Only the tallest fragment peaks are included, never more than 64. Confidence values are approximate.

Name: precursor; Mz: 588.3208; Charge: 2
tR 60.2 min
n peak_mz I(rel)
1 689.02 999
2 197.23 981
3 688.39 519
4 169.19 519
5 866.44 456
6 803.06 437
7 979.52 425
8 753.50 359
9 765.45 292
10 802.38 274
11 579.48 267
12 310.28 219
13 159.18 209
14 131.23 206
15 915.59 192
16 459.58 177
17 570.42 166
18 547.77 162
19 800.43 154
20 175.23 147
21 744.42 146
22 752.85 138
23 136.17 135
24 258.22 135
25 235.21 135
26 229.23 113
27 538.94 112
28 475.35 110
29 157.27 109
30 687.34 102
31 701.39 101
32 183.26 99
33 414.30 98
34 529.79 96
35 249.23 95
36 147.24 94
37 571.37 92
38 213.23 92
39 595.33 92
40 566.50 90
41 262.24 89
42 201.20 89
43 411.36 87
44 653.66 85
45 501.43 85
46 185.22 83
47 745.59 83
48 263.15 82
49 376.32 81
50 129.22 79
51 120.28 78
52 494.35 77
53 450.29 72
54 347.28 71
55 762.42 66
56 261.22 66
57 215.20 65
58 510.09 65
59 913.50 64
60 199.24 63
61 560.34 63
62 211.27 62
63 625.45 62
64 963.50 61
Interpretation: [Delta:H(2)C(2)]-VALTGLTM[Oxidation]AEK
Confidence: medium, 75%
Also possible: none of these (very low, 25%)
Peak assignments: y1-H2O = 129.22 | y1 = 147.24 | a2 = 169.19 | b2 = 197.23 | y2-H2O = 258.22 | b3 = 310.28 | y3 = 347.28 | b4 = 411.36 | b5-H2O = 450.29 | y4 = 494.35 | parent-H2O++ = 579.48 | y5 = 595.33 | y7 = 765.45 | y8 = 866.44 | y9 = 979.52

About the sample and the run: The sample was prepared from Salmonella phage SPN3US. Conditions of this sample: material: cells; medium: M9CA medium with glucose. Enzymatic digestion was performed using trypsin. The instrument was Orbitrap Fusion Lumos. Fragment tolerance: 0.5 m/z.